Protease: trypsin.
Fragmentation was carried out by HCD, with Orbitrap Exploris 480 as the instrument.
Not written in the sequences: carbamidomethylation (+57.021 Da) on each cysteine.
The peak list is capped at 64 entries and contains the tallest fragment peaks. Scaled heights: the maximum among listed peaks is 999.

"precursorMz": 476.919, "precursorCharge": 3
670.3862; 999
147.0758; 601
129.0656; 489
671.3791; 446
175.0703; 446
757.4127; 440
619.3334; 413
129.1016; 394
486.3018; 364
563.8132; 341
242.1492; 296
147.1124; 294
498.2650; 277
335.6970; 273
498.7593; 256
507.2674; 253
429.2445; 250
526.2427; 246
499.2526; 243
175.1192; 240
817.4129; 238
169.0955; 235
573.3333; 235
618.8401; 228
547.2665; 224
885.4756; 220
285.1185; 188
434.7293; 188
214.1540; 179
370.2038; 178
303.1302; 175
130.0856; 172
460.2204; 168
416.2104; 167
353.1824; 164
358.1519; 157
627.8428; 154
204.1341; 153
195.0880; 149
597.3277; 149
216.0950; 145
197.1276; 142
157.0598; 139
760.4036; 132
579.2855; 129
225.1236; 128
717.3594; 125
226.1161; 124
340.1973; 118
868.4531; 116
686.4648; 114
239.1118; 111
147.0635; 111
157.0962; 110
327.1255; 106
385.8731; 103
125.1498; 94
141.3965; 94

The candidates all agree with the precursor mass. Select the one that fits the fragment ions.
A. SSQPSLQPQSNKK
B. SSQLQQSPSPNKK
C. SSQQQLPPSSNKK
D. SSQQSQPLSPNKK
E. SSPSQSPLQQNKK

Candidate B, SSQLQQSPSPNKK.

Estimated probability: 99%
Fragment assignments:
- y1-H2O, 129.1016
- y1-NH3, 130.0856
- a2, 147.0758
- y1, 147.1124
- b2-H2O, 157.0598
- b2, 175.0703
- int. QL-CO, 214.1540
- int. SQ, 216.0950
- int. QL, 242.1492
- b3-H2O, 285.1185
- b3, 303.1302
- y6^2+, 335.6970
- int. PNK, 340.1973
- y7-H2O^2+, 370.2038
- b4, 416.2104
- y8-NH3^2+, 434.7293
- y4, 486.3018
- y9-H2O^2+, 498.2650
- y9-NH3^2+, 498.7593
- y9^2+, 507.2674
- y10^2+, 563.8132
- y5, 573.3333
- y11-H2O^2+, 618.8401
- y11-NH3^2+, 619.3334
- y11^2+, 627.8428
- y6, 670.3862
- y7, 757.4127
- y8-NH3, 868.4531
- y8, 885.4756